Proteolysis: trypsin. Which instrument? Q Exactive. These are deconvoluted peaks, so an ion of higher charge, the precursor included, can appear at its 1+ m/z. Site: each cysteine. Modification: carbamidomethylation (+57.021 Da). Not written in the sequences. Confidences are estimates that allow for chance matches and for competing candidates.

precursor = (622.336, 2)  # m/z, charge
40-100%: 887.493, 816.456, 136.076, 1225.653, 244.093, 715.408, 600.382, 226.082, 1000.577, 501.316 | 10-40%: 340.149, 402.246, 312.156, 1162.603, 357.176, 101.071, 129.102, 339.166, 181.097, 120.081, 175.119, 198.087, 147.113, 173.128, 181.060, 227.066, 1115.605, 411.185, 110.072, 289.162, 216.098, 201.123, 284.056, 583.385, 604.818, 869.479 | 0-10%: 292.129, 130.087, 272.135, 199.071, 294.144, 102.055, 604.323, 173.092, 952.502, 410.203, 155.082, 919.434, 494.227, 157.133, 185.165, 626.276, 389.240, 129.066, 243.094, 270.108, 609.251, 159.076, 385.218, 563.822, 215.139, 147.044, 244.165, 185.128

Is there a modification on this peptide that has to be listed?
Nope.

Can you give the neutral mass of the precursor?
With 1.00728 as the proton mass, (m/z − 1.00728) × 2 = 1242.657 Da.

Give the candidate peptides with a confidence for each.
{"QDIATDVVLNR": 0.99}

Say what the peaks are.
y(8) = 887.49, y(7) = 816.46, b(2) = 244.09, y(6) = 715.41, y(5) = 600.38, b(2)-H2O = 226.08, y(9) = 1000.58, y(4) = 501.32, b(3)-NH3 = 340.15, y(3) = 402.25, b(3) = 357.18, a(1) = 101.07, b(3)-H2O = 339.17, y(1) = 175.12, b(2)-NH3 = 227.07, y(10) = 1115.61, b(4)-NH3 = 411.19, y(2) = 289.16, a(2) = 216.10, y(8)-H2O = 869.48, y(2)-NH3 = 272.14, int(AT) = 173.09, b(4)-H2O = 410.20, int(AT-H2O) = 155.08, int(IA-CO) = 157.13, b(6)-H2O = 626.28, y(3)-NH3 = 385.22, int(IA) = 185.13

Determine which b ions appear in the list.
b2 and b3.